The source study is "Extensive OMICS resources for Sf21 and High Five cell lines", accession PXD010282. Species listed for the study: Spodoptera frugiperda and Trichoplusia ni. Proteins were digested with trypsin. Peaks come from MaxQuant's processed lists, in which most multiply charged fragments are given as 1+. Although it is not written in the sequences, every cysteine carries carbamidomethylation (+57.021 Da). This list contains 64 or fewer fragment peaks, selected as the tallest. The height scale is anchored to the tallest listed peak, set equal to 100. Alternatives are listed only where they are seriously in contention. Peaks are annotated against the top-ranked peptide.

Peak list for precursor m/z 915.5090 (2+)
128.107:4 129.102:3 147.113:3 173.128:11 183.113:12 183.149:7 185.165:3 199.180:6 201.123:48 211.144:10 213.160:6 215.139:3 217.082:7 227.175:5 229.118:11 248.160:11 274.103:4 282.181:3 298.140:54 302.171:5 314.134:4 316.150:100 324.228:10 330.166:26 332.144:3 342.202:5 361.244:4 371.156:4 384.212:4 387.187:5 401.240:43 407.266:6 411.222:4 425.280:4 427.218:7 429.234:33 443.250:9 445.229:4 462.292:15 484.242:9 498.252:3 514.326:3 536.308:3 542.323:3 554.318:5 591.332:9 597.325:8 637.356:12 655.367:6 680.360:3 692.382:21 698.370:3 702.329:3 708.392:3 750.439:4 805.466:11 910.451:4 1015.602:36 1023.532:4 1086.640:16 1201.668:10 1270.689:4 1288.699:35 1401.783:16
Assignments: 147.11: y1; 248.16: y2; 361.24: y3; 462.29: y4; 591.33: y5; 692.38: y6; 805.47: y7; 1015.60: y9; 1086.64: y10; 1201.67: y11; 1288.70: y12; 1401.78: y13; 201.12: b2; 316.15: b3; 429.23: b4; 542.32: b5; 129.10: y1-18; 1270.69: y12-18; 183.11: b2-18; 298.14: b3-18; 411.22: b4-18; 173.13: a2; 401.24: a4; 514.33: a5; 183.15: internal PI-28; 199.18: internal II-28; 211.14: internal PI; 215.14: internal IT; 217.08: internal TD; 227.18: internal II; 229.12: internal DI; 274.10: internal SDA; 282.18: internal API; 314.13: internal TET-18; 324.23: internal PII; 330.17: internal TDI; 332.14: internal TET; 342.20: internal DII; 371.16: internal SDAP; 387.19: internal ISDA; 443.25: internal TDII; 445.23: internal ITET; 554.32: internal PIITE; 655.37: internal PIITET
Best match: VTDIISDAPIITETITK (almost certain)
Modified residues: none | Monoisotopic mass: 1829.0034 Da | Explained intensity: 87% | Cleavages seen: 14 of 16 | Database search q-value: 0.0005 | Measured neutral mass: 1829.003 Da | Order taken from the database: V1-T2, P9-I10